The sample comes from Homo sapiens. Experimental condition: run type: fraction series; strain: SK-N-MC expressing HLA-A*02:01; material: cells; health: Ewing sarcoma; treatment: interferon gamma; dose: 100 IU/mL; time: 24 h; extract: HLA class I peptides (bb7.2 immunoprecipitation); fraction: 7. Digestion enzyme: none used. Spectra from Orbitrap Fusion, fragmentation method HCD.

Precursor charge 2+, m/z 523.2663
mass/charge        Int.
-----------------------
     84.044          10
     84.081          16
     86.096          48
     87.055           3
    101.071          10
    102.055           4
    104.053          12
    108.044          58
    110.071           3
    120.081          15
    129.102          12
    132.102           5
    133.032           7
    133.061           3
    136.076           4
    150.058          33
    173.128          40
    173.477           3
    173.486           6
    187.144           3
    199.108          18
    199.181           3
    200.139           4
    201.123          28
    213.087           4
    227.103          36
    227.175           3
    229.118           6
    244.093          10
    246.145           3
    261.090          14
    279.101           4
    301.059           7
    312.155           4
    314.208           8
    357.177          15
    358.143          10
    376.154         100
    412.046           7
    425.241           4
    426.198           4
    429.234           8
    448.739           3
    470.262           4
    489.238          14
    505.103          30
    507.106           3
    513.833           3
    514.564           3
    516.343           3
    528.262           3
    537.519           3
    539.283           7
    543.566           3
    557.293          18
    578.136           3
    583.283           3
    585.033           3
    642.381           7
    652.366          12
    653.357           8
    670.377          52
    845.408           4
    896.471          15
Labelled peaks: y3 (376.154); b6 (670.377); imm. L/I (86.096); a2 (173.128); internal PE (227.103); y1 (150.058); b2 (201.123); internal PE-28 (199.108); b5 (557.293); internal LDQ (357.177); b8 (896.471); y2-18 (261.090); y4 (489.238); b6-18 (652.366); imm. M (104.053); imm. E-18 (84.044); y3-18 (358.143); internal DQ (244.093); imm. Q (101.071); b6-17 (653.357); b4 (429.234); b3 (314.208); a6 (642.381); b5-18 (539.283); internal LD (229.118); internal LLDQ (470.262); imm. E (102.055); y7 (845.408); y2 (279.101); internal LL (227.175); internal LL-28 (199.181)
Leading candidate: SLLDQIPEM [confident]
PTMs: none
Calculated mass: 1044.5161 Da
Share of listed intensity explained: 70%
Cleavages seen: 7 of 8
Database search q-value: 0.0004
Organism: Homo sapiens